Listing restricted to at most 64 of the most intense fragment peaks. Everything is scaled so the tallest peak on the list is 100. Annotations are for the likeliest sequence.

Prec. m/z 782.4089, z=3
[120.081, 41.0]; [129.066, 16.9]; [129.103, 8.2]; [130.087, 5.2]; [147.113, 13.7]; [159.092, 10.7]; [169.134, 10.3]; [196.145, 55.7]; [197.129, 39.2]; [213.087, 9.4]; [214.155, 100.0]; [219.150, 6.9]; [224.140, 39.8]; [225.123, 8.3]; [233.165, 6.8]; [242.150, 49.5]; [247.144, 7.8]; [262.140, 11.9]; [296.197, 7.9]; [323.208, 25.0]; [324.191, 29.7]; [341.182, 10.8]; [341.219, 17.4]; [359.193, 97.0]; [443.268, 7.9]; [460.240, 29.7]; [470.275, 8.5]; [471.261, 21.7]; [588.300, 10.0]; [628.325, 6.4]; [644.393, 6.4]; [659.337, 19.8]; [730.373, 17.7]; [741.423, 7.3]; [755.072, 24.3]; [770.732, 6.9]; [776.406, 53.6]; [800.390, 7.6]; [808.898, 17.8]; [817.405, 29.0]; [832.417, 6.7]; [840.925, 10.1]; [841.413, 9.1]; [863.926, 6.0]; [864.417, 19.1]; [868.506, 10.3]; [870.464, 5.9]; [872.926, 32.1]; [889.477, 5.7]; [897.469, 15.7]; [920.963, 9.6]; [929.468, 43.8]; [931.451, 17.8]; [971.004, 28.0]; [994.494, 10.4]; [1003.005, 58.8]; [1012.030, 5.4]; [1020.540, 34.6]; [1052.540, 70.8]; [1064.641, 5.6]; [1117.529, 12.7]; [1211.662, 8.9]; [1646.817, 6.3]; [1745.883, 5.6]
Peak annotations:
147.113  y1 +K
262.140  y2 +D
359.193  y3 +P
460.240  y4 +T
588.300  y5 +Q
659.337  y6 +A
730.373  y7 +A
817.405  y8 +S
931.451  y9 +N
1117.529  y10 +W
808.898  y14++
872.926  y15++ +Q
929.468  y16++ +L
1003.005  y17++ +F
1052.540  y18++ +V
242.150  b2 +QI
341.219  b3 +V
443.268  b7++
129.103  y1-H2O
130.087  y1-NH3
341.182  y3-H2O
840.925  y15-CH4SO++
863.926  y15-H2O++
864.417  y15-NH3++
897.469  y16-CH4SO++
920.963  y16-NH3++
971.004  y17-CH4SO++
994.494  y17-NH3++
1020.540  y18-CH4SO++
224.140  b2-H2O
225.123  b2-NH3
323.208  b3-H2O
324.191  b3-NH3
470.275  b4-H2O
471.261  b4-NH3
868.506  b7-NH3
1211.662  b10-NH3
870.464  b15-H2O++
214.155  a2
776.406  parent-H2O+++
169.134  PV-CO internal
197.129  PV internal
213.087  PD internal
219.150  VF-CO internal
247.144  VF internal
120.081  F immonium
159.092  W immonium
Proposed peptides: {"QIVFLQRPVM(ox)WNSAAQTPDK": "99%"}
Modified residues: oxidation on M10; Formula: C105H165N29O30S; Calculated monoisotopic mass: 2344.1998 Da; Intensity explained: 86%; Bonds covered: 16 of 19; Protein: Raftlin-2 (RFTN2, Q52LD8); Protein positions: 393-412; Species: Homo sapiens; Precursor neutral mass: 2344.205 Da; Order not shown by the fragments: Q1-I2, P8-M10

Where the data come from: The sample comes from Homo sapiens. The protease here was trypsin. The fragments were produced by HCD.